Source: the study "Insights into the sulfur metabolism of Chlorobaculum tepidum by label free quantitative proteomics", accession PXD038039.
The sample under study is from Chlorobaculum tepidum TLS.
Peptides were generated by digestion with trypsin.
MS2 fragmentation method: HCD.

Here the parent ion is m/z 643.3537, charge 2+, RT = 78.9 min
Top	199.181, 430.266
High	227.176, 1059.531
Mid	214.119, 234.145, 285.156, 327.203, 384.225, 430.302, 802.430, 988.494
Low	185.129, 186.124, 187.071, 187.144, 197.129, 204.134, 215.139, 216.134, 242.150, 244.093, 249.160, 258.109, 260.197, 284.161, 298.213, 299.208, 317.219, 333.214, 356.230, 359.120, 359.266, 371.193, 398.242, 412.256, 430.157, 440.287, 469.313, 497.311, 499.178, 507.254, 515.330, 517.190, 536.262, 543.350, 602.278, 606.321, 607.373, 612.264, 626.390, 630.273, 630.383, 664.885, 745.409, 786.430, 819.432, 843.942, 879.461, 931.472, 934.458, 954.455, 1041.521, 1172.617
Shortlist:
- IIAGEGDSIPVSK, firm, 99%
Chemical formula: C56H96N14O20; Bonds covered: 11 of 12; Species: Chlorobaculum tepidum; Measured neutral mass: 1284.693 Da; Order taken from the database: S12-K13
Assigned peaks: y2 = 234.145; y3 = 333.214; y4 = 430.266; y5 = 543.350; y6 = 630.383; y7 = 745.409; y8 = 802.430; y9 = 931.472; y10 = 988.494; y11 = 1059.531; y12 = 1172.617; b2 = 227.176; b3 = 298.213; y2-H2O = 216.134; y4-H2O = 412.256; y11-H2O = 1041.521; a2 = 199.181; internal-IA = 185.129; internal-GE = 187.071; internal-PV = 197.129; internal-IAG = 242.150; internal-GEG = 244.093; internal-AGE = 258.109; internal-PVS = 284.161; internal-GEGD = 359.120; internal-IAGE = 371.193